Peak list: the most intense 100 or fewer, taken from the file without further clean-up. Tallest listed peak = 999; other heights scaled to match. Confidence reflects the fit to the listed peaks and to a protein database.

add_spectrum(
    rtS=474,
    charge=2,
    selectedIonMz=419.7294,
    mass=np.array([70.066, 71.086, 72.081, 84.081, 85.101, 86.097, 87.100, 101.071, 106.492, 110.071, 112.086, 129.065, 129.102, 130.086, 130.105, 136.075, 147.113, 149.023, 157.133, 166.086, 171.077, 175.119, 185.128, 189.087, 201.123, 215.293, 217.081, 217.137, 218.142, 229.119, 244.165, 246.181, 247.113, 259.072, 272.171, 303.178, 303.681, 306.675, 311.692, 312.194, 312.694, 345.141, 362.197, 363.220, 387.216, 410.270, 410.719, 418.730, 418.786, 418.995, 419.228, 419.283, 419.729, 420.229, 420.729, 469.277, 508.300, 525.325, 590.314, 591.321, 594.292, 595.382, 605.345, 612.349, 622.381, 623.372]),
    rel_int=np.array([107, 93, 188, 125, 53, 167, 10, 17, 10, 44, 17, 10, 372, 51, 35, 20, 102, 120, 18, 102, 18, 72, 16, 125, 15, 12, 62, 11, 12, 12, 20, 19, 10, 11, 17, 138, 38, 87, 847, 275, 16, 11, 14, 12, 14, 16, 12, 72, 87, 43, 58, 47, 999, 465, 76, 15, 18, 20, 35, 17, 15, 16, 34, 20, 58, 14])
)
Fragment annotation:
70.066  P immonium
112.086  R-17 immonium
175.119  y1
189.087  a2
217.081  b2
272.171  y2
303.178  y5-17^2
303.681  y5-17^2 M+1
311.692  y5^2
312.194  y5^2 M+1
312.694  y5^2 M+2
419.729  p^2
420.229  p^2 M+1
420.729  p^2 M+2
508.300  y4-17
525.325  y4
605.345  y5-17
622.381  y5
Assignment: SEPPRPR (fairly high, 85%)
Modifications: none | Calculated monoisotopic mass: 837.4457 Da | Mass error: -1.7 ppm

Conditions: The biological material was derived from Nasonia vitripennis. The protease here was trypsin. The spectra were recorded on Q Exactive HF.